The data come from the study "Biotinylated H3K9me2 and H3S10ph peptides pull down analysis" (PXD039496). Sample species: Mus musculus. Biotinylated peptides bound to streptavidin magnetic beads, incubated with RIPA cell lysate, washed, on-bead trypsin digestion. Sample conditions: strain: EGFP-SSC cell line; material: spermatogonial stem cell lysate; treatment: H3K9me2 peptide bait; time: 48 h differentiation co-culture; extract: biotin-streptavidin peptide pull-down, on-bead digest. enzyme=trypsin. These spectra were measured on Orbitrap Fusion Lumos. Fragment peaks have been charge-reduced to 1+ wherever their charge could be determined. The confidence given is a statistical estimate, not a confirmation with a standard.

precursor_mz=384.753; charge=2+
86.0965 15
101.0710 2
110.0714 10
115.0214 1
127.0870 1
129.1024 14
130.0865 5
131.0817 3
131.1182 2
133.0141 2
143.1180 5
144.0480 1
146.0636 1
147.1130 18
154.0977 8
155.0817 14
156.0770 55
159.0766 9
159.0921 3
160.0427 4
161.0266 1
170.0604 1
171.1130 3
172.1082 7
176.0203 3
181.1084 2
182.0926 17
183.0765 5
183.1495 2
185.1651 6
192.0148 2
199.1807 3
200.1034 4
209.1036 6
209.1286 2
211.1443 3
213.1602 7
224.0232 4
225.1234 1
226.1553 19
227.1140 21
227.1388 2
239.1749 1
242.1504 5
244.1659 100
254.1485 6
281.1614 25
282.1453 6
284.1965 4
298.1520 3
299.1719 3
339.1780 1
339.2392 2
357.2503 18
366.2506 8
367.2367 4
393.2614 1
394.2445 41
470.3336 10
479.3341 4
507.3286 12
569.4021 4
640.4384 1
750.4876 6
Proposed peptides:
- QAVLLPK, 0.99
PTMs: none
Calculated monoisotopic mass: 767.4905 Da
Intensity explained: 64%
Bond coverage: 6 of 6
Neutral mass: 767.491 Da
Matched peaks:
86.0965 15 imm L/I
101.0710 2 a1
110.0714 10 ?
115.0214 1 ?
127.0870 1 ?
129.1024 14 y1-H2O
130.0865 5 y1-NH3
131.0817 3 ?
131.1182 2 ?
133.0141 2 ?
143.1180 5 internal AV-CO
144.0480 1 ?
146.0636 1 ?
147.1130 18 y1
154.0977 8 ?
155.0817 14 ?
156.0770 55 ?
159.0766 9 ?
159.0921 3 ?
160.0427 4 ?
161.0266 1 ?
170.0604 1 ?
171.1130 3 internal AV
172.1082 7 a2
176.0203 3 ?
181.1084 2 ?
182.0926 17 b2-H2O
183.0765 5 b2-NH3
183.1495 2 internal LP-CO
185.1651 6 internal VL-CO
192.0148 2 ?
199.1807 3 ?
200.1034 4 b2
209.1036 6 ?
209.1286 2 ?
211.1443 3 internal LP
213.1602 7 internal VL
224.0232 4 ?
225.1234 1 ?
226.1553 19 y2-H2O
227.1140 21 ?
227.1388 2 y2-NH3
239.1749 1 ?
242.1504 5 ?
244.1659 100 y2
254.1485 6 ?
281.1614 25 b3-H2O
282.1453 6 b3-NH3
284.1965 4 internal AVL
298.1520 3 ?
299.1719 3 b3
339.1780 1 ?
339.2392 2 y3-H2O
357.2503 18 y3
366.2506 8 ?
367.2367 4 ?
393.2614 1 ?
394.2445 41 b4-H2O
470.3336 10 y4
479.3341 4 ?
507.3286 12 b5-H2O
569.4021 4 y5
640.4384 1 y6
750.4876 6 ?